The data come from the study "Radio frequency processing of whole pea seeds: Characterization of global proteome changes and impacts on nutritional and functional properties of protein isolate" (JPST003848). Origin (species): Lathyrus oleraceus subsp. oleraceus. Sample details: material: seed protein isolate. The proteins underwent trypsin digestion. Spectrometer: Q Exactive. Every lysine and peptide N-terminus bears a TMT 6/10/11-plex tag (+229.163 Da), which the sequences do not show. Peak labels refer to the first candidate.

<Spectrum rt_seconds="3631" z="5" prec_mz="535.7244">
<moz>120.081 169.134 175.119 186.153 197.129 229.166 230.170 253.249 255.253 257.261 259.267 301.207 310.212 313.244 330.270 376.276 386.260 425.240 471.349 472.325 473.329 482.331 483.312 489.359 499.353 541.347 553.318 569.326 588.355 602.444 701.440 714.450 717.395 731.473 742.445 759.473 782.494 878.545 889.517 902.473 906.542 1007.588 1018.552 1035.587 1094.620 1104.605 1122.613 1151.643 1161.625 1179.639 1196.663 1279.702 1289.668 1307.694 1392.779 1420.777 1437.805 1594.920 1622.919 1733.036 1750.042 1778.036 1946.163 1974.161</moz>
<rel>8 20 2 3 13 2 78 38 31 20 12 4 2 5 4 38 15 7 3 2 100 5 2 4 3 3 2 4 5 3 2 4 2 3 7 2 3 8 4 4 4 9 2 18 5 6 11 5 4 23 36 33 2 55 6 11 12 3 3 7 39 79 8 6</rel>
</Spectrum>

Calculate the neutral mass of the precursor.
The calculation (m/z − 1.00728) × 5 returns 2673.586 Da.

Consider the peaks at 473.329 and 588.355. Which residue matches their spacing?
Taking the difference yields 115.026, in agreement with aspartate (D), residue mass 115.027.

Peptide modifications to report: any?
None.

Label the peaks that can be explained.
376.28 is y1+; 473.33 is y2+; 588.36 is y3+; 701.44 is y4+; 499.35 is b2+; 759.47 is b4+; 906.54 is b5+; 1035.59 is b6+; 1122.61 is b7+; 1179.64 is b8+; 1307.69 is b9+; 1420.78 is b10+; 1778.04 is b11+; 889.52 is b11++; 1974.16 is b13+; 782.49 is y5-H2O+; 482.33 is b2-NH3+; 742.45 is b4-NH3+; 1018.55 is b6-NH3+; 1104.61 is b7-H2O+; 1161.63 is b8-H2O+; 731.47 is a4+; 878.55 is a5+; 1007.59 is a6+; 1094.62 is a7+; 1151.64 is a8+; 1279.70 is a9+; 1392.78 is a10+; 1750.04 is a11+; 1946.16 is a13+; 169.13 is internal PV-CO; 197.13 is internal PV; 310.21 is internal PVL; 425.24 is internal PVLD; 471.35 is internal LK; 120.08 is F immonium; 230.17 is intact tag

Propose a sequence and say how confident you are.
1) LRPYFESGQLKPVLDPK | 0.99

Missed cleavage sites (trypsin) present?
The peptide contains none.

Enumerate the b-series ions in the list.
b2, b4, b5, b6, b7, b8, b9, b10, b11 and b13.

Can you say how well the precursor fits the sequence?
By calculation the m/z is 535.7238, which means an error of +1.1 ppm.

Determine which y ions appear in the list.
y1, y2, y3 and y4.